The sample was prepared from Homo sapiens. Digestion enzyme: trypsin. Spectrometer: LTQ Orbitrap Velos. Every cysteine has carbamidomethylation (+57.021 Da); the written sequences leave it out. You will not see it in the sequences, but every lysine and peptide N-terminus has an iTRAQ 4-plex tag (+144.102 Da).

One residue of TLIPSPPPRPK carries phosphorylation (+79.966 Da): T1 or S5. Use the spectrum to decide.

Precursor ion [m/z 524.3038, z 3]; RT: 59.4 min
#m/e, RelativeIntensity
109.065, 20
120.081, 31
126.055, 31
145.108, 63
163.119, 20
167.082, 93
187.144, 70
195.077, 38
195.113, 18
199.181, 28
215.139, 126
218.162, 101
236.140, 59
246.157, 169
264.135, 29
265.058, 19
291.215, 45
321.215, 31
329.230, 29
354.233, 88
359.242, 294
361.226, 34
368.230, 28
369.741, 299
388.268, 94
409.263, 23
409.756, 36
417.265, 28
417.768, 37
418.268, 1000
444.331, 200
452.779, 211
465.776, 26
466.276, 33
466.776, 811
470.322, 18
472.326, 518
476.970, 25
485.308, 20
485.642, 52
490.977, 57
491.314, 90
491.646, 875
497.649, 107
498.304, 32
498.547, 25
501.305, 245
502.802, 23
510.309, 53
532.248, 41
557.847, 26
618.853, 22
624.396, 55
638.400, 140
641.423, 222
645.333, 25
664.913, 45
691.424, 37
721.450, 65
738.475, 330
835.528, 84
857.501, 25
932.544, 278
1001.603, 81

Site assignment: S5 (TLIPS(+79.97)PPPRPK). The evidence from b1 at 246.157, b2 at 359.242 and b3 at 472.326 fits S5 and not T1.

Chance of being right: 99%
Peak identities: y1 (291.215); y2 (388.268); y4 (641.423); y4^2+ (321.215); y5 (738.475); y5^2+ (369.741); y6 (835.528); y6^2+ (418.268); b1 (246.157); b2 (359.242); b3 (472.326); y4-NH3 (624.396); y5-NH3 (721.450); y5-NH3^2+ (361.226); y6-NH3^2+ (409.756); y7-H3PO4^2+ (452.779); y8-H3PO4 (1001.603); y8-H3PO4^2+ (501.305); y9-H3PO4^2+ (557.847); b5-H3PO4 (638.400); a1 (218.162); a3 (444.331); p-H3PO4^3+ (491.646); int(PP) (195.113); int(PS(+79.97)) (265.058); tag ion (145.108)